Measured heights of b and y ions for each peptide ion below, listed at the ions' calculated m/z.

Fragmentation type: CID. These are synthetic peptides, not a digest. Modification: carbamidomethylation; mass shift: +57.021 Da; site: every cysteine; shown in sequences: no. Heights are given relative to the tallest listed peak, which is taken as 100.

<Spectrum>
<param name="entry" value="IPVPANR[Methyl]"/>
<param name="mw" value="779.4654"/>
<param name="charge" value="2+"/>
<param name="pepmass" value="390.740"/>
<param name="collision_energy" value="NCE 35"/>
<mz>189.135 211.144 236.137 285.672 303.178 310.213 334.198 374.215 471.267 570.336 667.389</mz>
<intensity>3.0 20.0 9.0 14.0 1.0 29.0 90.0 9.0 100.0 27.0 10.0</intensity>
<label>"y(1)" "b(2)" "y(4)^2" "y(5)^2" "y(2)" "b(3)" "y(6)^2" "y(3)" "y(4)" "y(5)" "y(6)"</label>
</Spectrum>

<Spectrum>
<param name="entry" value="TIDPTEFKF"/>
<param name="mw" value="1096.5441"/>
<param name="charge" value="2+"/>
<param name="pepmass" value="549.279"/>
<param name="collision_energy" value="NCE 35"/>
<mz>166.086 215.139 294.181 330.166 441.250 442.213 466.740 498.755 528.266 657.309 768.393 804.377 883.420 932.472</mz>
<intensity>2.0 24.0 7.0 16.0 7.0 11.0 6.0 1.0 2.0 5.0 31.0 9.0 100.0 6.0</intensity>
<label>"y(1)" "b(2)" "y(2)" "b(3)" "y(3)" "y(7)^2" "b(8)^2" "y(8)^2" "b(5)" "b(6)" "y(6)" "b(7)" "y(7)" "b(8)"</label>
</Spectrum>

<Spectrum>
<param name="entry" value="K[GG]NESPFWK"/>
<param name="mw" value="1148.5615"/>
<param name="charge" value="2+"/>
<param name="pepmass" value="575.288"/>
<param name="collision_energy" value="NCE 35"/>
<mz>289.160 333.192 357.188 409.196 454.219 480.261 486.231 502.235 577.313 664.345 670.315 793.388 817.384 907.431 1003.463</mz>
<intensity>1.0 51.0 19.0 2.0 2.0 18.0 32.0 6.0 2.0 82.0 4.0 100.0 34.0 36.0 47.0</intensity>
<label>"y(4)^2" "y(2)" "b(2)" "b(6)^2" "y(7)^2" "y(3)" "b(3)" "b(7)^2" "y(4)" "y(5)" "b(5)" "y(6)" "b(6)" "y(7)" "b(7)"</label>
</Spectrum>

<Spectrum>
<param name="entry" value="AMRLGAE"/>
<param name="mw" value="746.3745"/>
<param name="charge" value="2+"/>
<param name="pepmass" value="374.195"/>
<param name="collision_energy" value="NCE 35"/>
<mz>148.060 203.085 219.098 276.119 300.668 338.676 359.186 389.203 472.270 529.292 545.304 600.329 676.345</mz>
<intensity>49.0 16.0 17.0 10.0 13.0 6.0 36.0 23.0 21.0 24.0 85.0 100.0 10.0</intensity>
<label>"y(1)" "b(2)" "y(2)" "y(3)" "b(6)^2" "y(6)^2" "b(3)" "y(4)" "b(4)" "b(5)" "y(5)" "b(6)" "y(6)"</label>
</Spectrum>

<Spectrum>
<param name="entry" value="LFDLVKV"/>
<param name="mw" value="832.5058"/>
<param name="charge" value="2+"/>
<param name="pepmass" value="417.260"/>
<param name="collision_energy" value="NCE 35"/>
<mz>246.181 261.160 345.250 358.721 360.718 376.187 458.334 489.271 573.361 588.339 716.434 720.429</mz>
<intensity>8.0 35.0 9.0 10.0 2.0 10.0 9.0 6.0 100.0 23.0 13.0 11.0</intensity>
<label>"y(2)" "b(2)" "y(3)" "b(6)^2" "y(6)^2" "b(3)" "y(4)" "b(4)" "y(5)" "b(5)" "b(6)" "y(6)"</label>
</Spectrum>

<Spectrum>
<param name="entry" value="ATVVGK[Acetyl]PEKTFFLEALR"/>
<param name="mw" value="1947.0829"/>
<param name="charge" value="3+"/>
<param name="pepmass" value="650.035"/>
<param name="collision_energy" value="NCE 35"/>
<mz>272.160 288.203 299.682 301.187 359.240 371.229 374.721 428.250 448.255 476.777 488.283 527.301 562.827 598.356 601.367 627.348 674.369 675.874 695.409 730.911 748.435 760.927 789.438 795.432 824.451 830.951 838.972 887.493 888.506 895.504 939.030 952.546 996.551 1053.594 1200.662</mz>
<intensity>3.0 5.0 1.0 2.0 12.0 10.0 10.0 1.0 4.0 1.0 33.0 14.0 4.0 15.0 61.0 4.0 15.0 34.0 1.0 16.0 67.0 10.0 100.0 11.0 4.0 13.0 80.0 7.0 62.0 10.0 1.0 2.0 3.0 6.0 7.0</intensity>
<label>"b(3)" "y(2)" "b(6)^2" "y(5)^2" "y(3)" "b(4)" "y(6)^2" "b(5)" "y(7)^2" "b(9)^2" "y(4)" "b(10)^2" "y(9)^2" "b(6)" "y(5)" "y(10)^2" "b(12)^2" "y(11)^2" "b(7)" "b(13)^2" "y(6)" "y(12)^2" "y(13)^2" "b(14)^2" "b(8)" "b(15)^2" "y(14)^2" "b(16)^2" "y(15)^2" "y(7)" "y(16)^2" "b(9)" "y(8)" "b(10)" "b(11)"</label>
</Spectrum>

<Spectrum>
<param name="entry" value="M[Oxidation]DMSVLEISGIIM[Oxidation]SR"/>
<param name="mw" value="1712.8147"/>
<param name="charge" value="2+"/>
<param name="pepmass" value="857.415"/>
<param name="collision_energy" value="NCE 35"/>
<mz>262.151 263.070 394.110 409.186 481.142 511.271 522.270 580.211 617.347 635.354 660.863 692.376 693.295 726.383 779.408 783.897 822.337 892.492 935.421 1021.535 1022.453 1079.475 1134.619 1192.559 1233.687 1305.643 1320.719 1451.760 1452.678 1539.710 1566.787</mz>
<intensity>3.0 5.0 15.0 19.0 5.0 2.0 48.0 10.0 3.0 15.0 5.0 77.0 27.0 5.0 100.0 5.0 21.0 52.0 32.0 53.0 49.0 7.0 66.0 37.0 20.0 21.0 21.0 3.0 11.0 5.0 1.0</intensity>
<label>"y(2)" "b(2)" "b(3)" "y(3)" "b(4)" "y(9)^2" "y(4)" "b(5)" "y(11)^2" "y(5)" "y(12)^2" "y(6)" "b(6)" "y(13)^2" "y(7)" "y(14)^2" "b(7)" "y(8)" "b(8)" "y(9)" "b(9)" "b(10)" "y(10)" "b(11)" "y(11)" "b(12)" "y(12)" "y(13)" "b(13)" "b(14)" "y(14)"</label>
</Spectrum>

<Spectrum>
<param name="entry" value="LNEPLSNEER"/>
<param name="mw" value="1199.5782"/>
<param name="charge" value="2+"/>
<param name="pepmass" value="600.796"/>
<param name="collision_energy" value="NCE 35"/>
<mz>228.134 304.162 357.177 374.185 422.712 433.204 454.230 487.233 544.254 547.247 567.314 634.279 654.346 747.363 844.416 897.431 973.458 1026.474</mz>
<intensity>15.0 6.0 28.0 3.0 9.0 4.0 2.0 11.0 22.0 8.0 6.0 18.0 2.0 6.0 100.0 2.0 21.0 1.0</intensity>
<label>"b(2)" "y(2)" "b(3)" "y(6)^2" "y(7)^2" "y(3)" "b(4)" "y(8)^2" "y(9)^2" "y(4)" "b(5)" "y(5)" "b(6)" "y(6)" "y(7)" "b(8)" "y(8)" "b(9)"</label>
</Spectrum>

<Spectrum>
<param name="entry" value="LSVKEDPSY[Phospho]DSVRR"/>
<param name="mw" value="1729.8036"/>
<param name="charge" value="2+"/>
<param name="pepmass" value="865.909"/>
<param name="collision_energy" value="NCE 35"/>
<mz>331.220 428.287 430.288 517.320 530.235 557.329 587.748 632.347 652.269 672.356 716.317 765.851 769.409 778.853 809.367 856.441 962.409 1059.462 1099.471 1174.489 1214.498 1303.531 1431.626 1556.699</mz>
<intensity>1.0 3.0 1.0 16.0 2.0 8.0 2.0 3.0 2.0 86.0 15.0 5.0 3.0 2.0 6.0 57.0 14.0 100.0 2.0 12.0 12.0 5.0 1.0 5.0</intensity>
<label>"y(2)" "b(4)" "y(3)" "y(4)" "y(8)^2" "b(5)" "y(9)^2" "y(5)" "y(10)^2" "b(6)" "y(11)^2" "y(12)^2" "b(7)" "b(13)^2" "y(13)^2" "b(8)" "y(7)" "y(8)" "b(9)" "y(9)" "b(10)" "y(10)" "y(11)" "b(13)"</label>
</Spectrum>

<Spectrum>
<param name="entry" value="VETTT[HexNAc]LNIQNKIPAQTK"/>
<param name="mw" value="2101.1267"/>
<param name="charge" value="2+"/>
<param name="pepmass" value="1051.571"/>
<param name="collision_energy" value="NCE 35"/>
<mz>376.219 447.256 514.298 544.309 627.862 657.393 684.404 723.378 735.341 785.488 836.467 848.425 899.531 927.994 937.515 1002.036 1027.589 1140.674 1254.716 1367.801 1445.748 1558.832 1655.885 1726.922 1854.981</mz>
<intensity>2.0 2.0 2.0 100.0 4.0 15.0 2.0 2.0 4.0 10.0 24.0 2.0 9.0 3.0 8.0 1.0 13.0 9.0 18.0 6.0 2.0 47.0 1.0 3.0 1.0</intensity>
<label>"y(3)" "y(4)" "y(9)^2" "y(5)" "y(11)^2" "y(6)" "y(12)^2" "b(11)^2" "b(5)" "y(7)" "y(13)^2" "b(6)" "y(8)" "b(15)^2" "y(15)^2" "y(16)^2" "y(9)" "y(10)" "y(11)" "y(12)" "b(11)" "b(12)" "b(13)" "b(14)" "b(15)"</label>
</Spectrum>